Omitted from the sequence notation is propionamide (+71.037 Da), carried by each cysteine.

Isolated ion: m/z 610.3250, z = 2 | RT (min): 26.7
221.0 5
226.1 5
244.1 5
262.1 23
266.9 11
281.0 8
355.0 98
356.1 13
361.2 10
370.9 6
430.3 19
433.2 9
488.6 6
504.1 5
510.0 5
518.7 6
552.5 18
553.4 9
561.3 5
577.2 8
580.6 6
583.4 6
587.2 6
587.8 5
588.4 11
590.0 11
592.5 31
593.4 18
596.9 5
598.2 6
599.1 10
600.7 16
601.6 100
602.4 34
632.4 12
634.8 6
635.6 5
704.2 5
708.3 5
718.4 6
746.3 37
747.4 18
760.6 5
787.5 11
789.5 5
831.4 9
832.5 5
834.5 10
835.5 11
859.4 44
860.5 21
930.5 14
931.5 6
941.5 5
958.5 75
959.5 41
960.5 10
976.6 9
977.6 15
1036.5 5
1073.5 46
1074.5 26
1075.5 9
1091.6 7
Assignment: RFEAGANLVDK 99%
Chemical formula: C53H86N16O17
Explained intensity: 54%
Bonds covered: 8 of 10
Stretches of unproven order: R1-E3
Interpreted peaks:
p-H2O++	601.6
b9	958.5
b10	1073.5
b8	859.4
b9 iso1	959.5
b7	746.3
b10 iso1	1074.5
y2	262.1
b8 iso1	860.5
b8++	430.3
b7 iso1	747.4
a9	930.5
b6	632.4
y8	787.5
y5	588.4
y3	361.2
a8	831.4
b3	433.2
a7	718.4
b5	561.3
b4	504.1
y2-H2O	244.1
b9-NH3	941.5

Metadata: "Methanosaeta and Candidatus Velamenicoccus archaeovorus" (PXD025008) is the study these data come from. Peptides were produced with trypsin as the protease. Setup: LTQ Orbitrap Velos, CID. Fragment tolerance: 0.5 m/z.